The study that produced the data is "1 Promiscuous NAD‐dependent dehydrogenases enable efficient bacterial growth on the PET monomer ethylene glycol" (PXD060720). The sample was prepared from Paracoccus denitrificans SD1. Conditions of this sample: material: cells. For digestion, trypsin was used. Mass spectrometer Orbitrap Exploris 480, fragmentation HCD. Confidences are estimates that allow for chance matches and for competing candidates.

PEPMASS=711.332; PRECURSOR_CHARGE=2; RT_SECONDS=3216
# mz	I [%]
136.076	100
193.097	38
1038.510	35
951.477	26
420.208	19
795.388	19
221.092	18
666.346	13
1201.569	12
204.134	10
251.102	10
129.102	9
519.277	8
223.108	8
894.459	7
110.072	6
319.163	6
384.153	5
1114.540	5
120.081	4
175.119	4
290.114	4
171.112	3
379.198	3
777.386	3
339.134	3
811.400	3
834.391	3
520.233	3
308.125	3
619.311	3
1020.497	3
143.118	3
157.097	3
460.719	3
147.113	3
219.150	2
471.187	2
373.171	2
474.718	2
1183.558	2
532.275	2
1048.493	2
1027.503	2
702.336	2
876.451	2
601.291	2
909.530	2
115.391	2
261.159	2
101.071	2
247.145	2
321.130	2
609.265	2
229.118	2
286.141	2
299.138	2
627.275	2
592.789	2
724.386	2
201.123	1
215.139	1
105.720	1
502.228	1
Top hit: GYYSGVEFVTDGK (0.99)
Molecular formula: C65H92N14O22
Calculated mass: 1420.6511 Da
Protein match: Glyoxalase/bleomycin resistance protein/dioxygenase (Pden_0191, A1AYG3)
Protein positions: 43-55
Protein's organism: Paracoccus denitrificans
Residues the ladder does not order: G1-Y2
Identified fragments: y1 +K = 147.11, y2 +G = 204.13, y3 +D = 319.16, y4 +T = 420.21, y5 +V = 519.28, y6 +F = 666.35, y7 +E = 795.39, y8 +V = 894.46, y9 +G = 951.48, y10 +S = 1038.51, y11 +Y = 1201.57, y11++ = 601.29, b2 +GY = 221.09, b3 +Y = 384.15, b4 +S = 471.19, b6 +GV = 627.28, y1-H2O = 129.10, y8-H2O = 876.45, y10-H2O = 1020.50, y11-H2O = 1183.56, b6-H2O = 609.27, a2 = 193.10, internal-GV = 157.10, internal-VT = 201.12, internal-FV-CO = 219.15, internal-YS-CO = 223.11, internal-VE = 229.12, internal-FV = 247.15, internal-YS = 251.10, internal-GVE = 286.14, internal-YSG-H2O = 290.11, internal-YSG = 308.13, internal-SGVE = 373.17, immonium F = 120.08, immonium Y = 136.08